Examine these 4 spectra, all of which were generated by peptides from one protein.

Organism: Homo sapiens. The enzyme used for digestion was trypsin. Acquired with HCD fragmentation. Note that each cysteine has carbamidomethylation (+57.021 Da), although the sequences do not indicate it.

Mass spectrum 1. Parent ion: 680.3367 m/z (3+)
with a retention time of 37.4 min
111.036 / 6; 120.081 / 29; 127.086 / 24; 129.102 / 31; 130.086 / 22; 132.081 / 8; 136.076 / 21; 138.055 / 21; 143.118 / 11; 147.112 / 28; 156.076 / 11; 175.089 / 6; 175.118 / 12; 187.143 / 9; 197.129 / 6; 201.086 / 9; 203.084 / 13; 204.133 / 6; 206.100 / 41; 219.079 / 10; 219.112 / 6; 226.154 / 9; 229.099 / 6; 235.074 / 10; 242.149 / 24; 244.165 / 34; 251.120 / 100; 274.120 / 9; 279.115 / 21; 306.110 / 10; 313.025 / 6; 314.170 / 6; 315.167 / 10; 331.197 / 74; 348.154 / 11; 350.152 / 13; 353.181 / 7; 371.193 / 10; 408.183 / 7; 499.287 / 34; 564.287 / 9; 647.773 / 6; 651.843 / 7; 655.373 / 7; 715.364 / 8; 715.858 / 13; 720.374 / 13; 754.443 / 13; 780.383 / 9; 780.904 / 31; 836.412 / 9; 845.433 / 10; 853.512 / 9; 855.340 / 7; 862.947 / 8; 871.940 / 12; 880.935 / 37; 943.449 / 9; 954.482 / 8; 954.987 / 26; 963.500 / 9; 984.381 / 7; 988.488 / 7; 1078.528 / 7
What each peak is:
147.112,y1 +K
204.133,y2 +G
564.287,y6
720.374,y7 +R
963.500,y9 +KD
1078.528,y10 +D
780.904,y14++
845.433,y15++ +E
880.935,y16++ +A
954.482,y17++ +F
279.115,b2 +MF
350.152,b3 +A
129.102,y1-H2O
130.086,y1-NH3
715.364,y13-H2O++
715.858,y13-NH3++
836.412,y15-H2O++
871.940,y16-H2O++
251.120,a2
314.170,AEI internal
348.154,FAE internal
353.181,EIQ-H2O internal
371.193,EIQ internal
120.081,F immonium
Assignment: MFAEIQIQDKDRMGTAGK
Reliability: 99%
Other contenders: -

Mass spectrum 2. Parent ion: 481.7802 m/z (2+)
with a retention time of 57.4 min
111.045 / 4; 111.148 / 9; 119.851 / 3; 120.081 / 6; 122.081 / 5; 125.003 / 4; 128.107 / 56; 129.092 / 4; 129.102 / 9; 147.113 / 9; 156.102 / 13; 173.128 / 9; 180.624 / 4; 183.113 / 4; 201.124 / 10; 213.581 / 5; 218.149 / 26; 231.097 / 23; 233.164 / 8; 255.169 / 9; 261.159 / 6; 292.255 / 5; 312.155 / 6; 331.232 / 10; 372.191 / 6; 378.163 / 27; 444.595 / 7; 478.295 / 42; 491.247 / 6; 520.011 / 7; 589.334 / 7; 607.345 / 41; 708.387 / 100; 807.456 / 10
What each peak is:
147.113,y1 +K
218.149,y2 +A
331.232,y3 +L
478.295,y4 +F
607.345,y5 +E
708.387,y6 +T
807.456,y7 +V
156.102,b1 +(ac)-L
255.169,b2 +V
129.102,y1-H2O
201.124,y2-NH3
589.334,y5-H2O
128.107,a1
231.097,TE internal
233.164,FL-CO internal
261.159,FL internal
378.163,TEF internal
491.247,TEFL internal
120.081,F immonium
Assignment: (ac)-LVTEFLAK
Reliability: 99%
Other contenders: -

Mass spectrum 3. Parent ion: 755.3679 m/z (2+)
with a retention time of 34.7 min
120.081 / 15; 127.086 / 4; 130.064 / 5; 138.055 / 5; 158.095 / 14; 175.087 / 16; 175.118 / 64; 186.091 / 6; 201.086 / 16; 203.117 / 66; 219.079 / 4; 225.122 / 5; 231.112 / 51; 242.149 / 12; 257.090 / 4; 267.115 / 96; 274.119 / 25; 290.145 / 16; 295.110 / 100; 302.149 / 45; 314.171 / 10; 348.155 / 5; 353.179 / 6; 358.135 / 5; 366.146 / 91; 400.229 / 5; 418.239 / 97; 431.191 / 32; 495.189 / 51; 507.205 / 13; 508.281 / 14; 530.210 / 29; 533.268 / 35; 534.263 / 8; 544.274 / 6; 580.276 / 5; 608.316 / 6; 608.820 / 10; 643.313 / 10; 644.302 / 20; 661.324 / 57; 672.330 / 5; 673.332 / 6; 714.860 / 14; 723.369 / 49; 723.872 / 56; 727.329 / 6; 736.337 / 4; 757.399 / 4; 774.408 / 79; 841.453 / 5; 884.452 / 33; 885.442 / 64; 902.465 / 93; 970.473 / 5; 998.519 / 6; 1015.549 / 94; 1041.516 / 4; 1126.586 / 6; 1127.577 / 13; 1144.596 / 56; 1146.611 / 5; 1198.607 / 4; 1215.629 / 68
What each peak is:
175.118,y1 +R
290.145,y2 +D
418.239,y3 +K
533.268,y4 +D
661.324,y5 +Q
774.408,y6 +I
902.465,y7 +Q
1015.549,y8 +I
508.281,y8++
1144.596,y9 +E
1215.629,y10 +A
608.316,y10++
295.110,b2 +M(ox)F
366.146,b3 +A
495.189,b4 +E
736.337,b6 +IQ
400.229,y3-H2O
643.313,y5-H2O
644.302,y5-NH3
884.452,y7-H2O
885.442,y7-NH3
998.519,y8-NH3
1126.586,y9-H2O
1198.607,y10-NH3
673.332,y11-NH3++
231.112,b2-CH4SO
302.149,b3-CH4SO
431.191,b4-CH4SO
544.274,b5-CH4SO
672.330,b6-CH4SO
267.115,a2
723.369,p-CH4SO++
201.086,AE internal
242.149,IQ internal
314.171,AEI internal
348.155,FAE internal
120.081,F immonium
723.872,p-CH4SO++ 13C
Assignment: M(ox)FAEIQIQDKDR
Reliability: 99%
Other contenders: -

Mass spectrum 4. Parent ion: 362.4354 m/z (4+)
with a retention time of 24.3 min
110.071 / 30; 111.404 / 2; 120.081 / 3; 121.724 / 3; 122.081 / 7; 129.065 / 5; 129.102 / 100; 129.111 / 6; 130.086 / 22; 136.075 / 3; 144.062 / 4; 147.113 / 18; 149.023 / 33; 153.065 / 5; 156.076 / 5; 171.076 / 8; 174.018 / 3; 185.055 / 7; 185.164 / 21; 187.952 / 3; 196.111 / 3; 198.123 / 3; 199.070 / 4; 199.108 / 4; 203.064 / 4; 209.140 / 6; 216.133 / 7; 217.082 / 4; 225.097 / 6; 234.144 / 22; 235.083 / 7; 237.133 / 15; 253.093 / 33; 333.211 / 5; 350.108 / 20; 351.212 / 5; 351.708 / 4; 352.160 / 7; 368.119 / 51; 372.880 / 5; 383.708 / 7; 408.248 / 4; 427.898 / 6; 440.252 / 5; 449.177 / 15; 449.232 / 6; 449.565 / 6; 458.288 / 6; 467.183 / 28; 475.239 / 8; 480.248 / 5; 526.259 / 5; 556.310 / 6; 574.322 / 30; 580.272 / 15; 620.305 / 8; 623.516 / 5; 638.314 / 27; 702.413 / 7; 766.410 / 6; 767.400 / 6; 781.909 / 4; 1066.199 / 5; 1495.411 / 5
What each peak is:
147.113,y1 +K
234.144,y2 +S
333.211,y3 +V
480.248,y4 +M(ox)
638.314,y6 +GT
766.410,y7 +K
383.708,y7++
440.252,y8++ +I
449.232,y12+++
217.082,b2 +TD
129.102,y1-H2O
130.086,y1-NH3
216.133,y2-H2O
574.322,y6-CH4SO
620.305,y6-H2O
702.413,y7-CH4SO
351.708,y7-CH4SO++
199.070,b2-H2O
475.239,b9-H2O++
352.160,DHV internal
368.119,DDH internal
110.071,H immonium
449.565,y12+++ 13C
Assignment: TDDHVIKGTM(ox)VSK
Reliability: 99%
Other contenders: -

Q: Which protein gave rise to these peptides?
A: All-trans-retinol dehydrogenase [NAD(+)] ADH7 (ADH7, P40394).

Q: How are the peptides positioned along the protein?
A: MFAEIQIQDKDR (1-12), MFAEIQIQDKDRMGTAGK (1-18), TDDHVIKGTMVSK (61-73), LVTEFLAK (343-350).

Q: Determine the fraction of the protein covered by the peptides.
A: That is 39 of 386 residues, so 10%.